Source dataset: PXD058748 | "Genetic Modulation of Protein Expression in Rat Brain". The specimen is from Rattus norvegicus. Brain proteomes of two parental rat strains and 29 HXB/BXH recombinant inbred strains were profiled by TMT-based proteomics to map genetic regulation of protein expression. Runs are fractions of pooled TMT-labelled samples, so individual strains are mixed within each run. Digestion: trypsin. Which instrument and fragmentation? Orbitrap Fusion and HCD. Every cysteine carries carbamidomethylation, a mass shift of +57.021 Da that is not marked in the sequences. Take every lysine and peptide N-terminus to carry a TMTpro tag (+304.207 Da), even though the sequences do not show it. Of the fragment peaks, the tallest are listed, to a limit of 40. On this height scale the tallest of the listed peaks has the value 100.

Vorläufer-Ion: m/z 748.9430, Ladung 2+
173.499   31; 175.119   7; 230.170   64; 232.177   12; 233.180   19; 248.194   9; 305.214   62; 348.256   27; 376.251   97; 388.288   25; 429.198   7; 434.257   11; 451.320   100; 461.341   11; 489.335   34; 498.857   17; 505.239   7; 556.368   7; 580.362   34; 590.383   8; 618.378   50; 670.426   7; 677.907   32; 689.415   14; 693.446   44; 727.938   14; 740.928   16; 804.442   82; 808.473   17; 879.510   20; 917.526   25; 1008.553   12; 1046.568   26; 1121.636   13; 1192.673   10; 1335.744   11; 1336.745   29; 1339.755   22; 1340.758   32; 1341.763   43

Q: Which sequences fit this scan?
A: AIEADIEK
ID confidence: near certain, 99%

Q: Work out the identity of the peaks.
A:
| m/z | ion |
|---|---|
| 305.21 | intact tag |
| 348.26 | a1 |
| 376.25 | b1 |
| 429.20 | int. IEAD |
| 451.32 | y1 |
| 461.34 | a2 |
| 489.34 | b2 |
| 580.36 | y2 |
| 590.38 | a3 |
| 618.38 | b3 |
| 689.42 | b4 |
| 693.45 | y3 |
| 804.44 | b5 |
| 808.47 | y4 |
| 879.51 | y5 |
| 917.53 | b6 |
| 1008.55 | y6 |
| 1046.57 | b7 |
| 1121.64 | y7 |

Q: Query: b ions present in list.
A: b1, b2, b3, b4, b5, b6 and b7.